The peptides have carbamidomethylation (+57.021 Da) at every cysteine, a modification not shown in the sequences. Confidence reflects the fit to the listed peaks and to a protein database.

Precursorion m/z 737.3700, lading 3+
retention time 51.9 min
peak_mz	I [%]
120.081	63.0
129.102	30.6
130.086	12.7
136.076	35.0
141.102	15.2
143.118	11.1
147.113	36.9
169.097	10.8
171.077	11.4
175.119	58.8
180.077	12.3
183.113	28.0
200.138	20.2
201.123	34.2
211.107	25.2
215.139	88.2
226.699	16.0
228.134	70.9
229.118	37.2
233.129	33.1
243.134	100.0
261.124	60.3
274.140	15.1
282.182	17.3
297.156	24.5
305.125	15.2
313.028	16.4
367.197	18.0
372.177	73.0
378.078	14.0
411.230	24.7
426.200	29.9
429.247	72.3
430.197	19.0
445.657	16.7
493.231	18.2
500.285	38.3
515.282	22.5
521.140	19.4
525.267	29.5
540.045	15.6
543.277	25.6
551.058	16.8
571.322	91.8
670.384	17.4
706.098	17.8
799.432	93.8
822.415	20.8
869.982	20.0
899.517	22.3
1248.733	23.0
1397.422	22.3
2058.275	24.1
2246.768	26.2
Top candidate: VENSIPAAGETQ(+0.98)NVEVAAGPAGK
Confidence: 50%
Other contenders: VENSIPAAGETQN(+0.98)VEVAAGPAGK 35%
Protein's organism: Homo sapiens | Measured neutral mass: 2209.088 Da
Fragment matches, taking the likeliest candidate: 147.11 [y(1)], 429.25 [y(5)], 500.29 [y(6)], 571.32 [y(7)], 670.38 [y(8)], 799.43 [y(9)], 229.12 [b(2)], 430.20 [b(4)], 543.28 [b(5)], 129.10 [y(1)-18], 130.09 [y(1)-17], 211.11 [b(2)-18], 525.27 [b(5)-18], 201.12 [a(2)], 515.28 [a(5)], 282.18 [internal IPA], 297.16 [internal PAAG], 426.20 [internal PAAGE]

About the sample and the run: Taxon: Homo sapiens. Digested with trypsin. Fragmented using HCD.